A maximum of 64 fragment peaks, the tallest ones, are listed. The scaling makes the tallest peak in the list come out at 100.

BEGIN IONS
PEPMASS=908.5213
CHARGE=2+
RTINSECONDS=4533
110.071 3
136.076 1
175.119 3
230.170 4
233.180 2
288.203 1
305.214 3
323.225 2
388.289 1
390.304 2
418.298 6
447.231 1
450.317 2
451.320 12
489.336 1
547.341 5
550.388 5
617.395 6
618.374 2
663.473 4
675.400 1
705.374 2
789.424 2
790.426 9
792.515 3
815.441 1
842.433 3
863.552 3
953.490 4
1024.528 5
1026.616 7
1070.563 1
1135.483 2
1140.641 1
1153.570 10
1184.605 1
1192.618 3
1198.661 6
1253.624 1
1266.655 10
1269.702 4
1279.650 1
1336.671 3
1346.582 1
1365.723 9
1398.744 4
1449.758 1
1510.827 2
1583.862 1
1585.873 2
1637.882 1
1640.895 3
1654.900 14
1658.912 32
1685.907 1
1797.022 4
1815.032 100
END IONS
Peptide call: (tmtpro)-LEAGDYAELVK(tmtpro)
How sure: confident
Modified residues: a TMTpro tag on the N-terminus and a TMTpro tag on K11
Share of listed intensity explained: 35%
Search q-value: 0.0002
Species: Rattus norvegicus
Measured neutral mass: 1815.028 Da
Peak annotations: y1 = 451.320, y2 = 550.388, y3 = 663.473, y4 = 792.515, y5 = 863.552, y6 = 1026.616, y8 = 1198.661, y9 = 1269.702, y10 = 1398.744, b1 = 418.298, b2 = 547.341, b3 = 618.374, b4 = 675.400, b5 = 790.426, b6 = 953.490, b7 = 1024.528, b8 = 1153.570, b9 = 1266.655, b10 = 1365.723, a1 = 390.304, immonium Y = 136.076, tag ion = 305.214

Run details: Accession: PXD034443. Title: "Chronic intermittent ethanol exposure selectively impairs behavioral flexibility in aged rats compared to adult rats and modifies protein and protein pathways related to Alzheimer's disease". The biological source of the sample is Rattus norvegicus. The proteins had been digested by trypsin. Which instrument? Q Exactive HF.